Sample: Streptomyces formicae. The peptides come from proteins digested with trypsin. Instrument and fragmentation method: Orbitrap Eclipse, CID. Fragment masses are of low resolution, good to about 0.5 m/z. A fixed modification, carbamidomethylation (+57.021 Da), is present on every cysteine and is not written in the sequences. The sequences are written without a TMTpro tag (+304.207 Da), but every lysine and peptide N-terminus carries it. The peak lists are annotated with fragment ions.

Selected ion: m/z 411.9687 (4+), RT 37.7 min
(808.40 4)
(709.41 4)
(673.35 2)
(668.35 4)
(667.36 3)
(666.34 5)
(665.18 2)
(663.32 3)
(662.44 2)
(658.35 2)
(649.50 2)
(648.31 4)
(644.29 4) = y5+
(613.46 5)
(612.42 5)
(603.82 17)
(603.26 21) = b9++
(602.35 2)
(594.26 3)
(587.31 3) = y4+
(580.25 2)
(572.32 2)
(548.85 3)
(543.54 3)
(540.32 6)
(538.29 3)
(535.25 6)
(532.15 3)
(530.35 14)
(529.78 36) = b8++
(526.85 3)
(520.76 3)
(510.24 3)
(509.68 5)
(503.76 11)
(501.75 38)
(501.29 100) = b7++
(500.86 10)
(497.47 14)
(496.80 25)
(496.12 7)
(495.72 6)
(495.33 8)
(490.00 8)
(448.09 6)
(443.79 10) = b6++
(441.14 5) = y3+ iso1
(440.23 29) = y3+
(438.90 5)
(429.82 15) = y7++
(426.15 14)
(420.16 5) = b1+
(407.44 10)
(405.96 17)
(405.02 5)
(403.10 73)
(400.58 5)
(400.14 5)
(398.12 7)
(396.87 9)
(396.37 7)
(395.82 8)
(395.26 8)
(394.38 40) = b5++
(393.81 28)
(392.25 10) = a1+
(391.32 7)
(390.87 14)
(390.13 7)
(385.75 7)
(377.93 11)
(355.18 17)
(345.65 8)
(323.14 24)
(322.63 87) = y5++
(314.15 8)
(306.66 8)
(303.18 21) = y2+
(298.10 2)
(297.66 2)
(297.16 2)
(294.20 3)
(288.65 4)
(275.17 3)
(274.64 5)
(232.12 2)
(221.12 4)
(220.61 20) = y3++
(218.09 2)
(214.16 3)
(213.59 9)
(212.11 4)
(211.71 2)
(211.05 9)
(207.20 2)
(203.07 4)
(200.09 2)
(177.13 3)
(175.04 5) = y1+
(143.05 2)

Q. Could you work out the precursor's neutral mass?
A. M = (m/z − 1.00728) × 4 = 1643.846 Da.

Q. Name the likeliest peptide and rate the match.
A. DRGGPVDGFHQR - high, 99%

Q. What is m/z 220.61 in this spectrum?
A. The peak at m/z 220.61 comes from y3++, that is, the last 3 residues (HQR), charge 2+.

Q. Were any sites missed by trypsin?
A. 1 found, after R2.

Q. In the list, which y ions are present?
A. y1, y2, y3, y4, y5 and y7.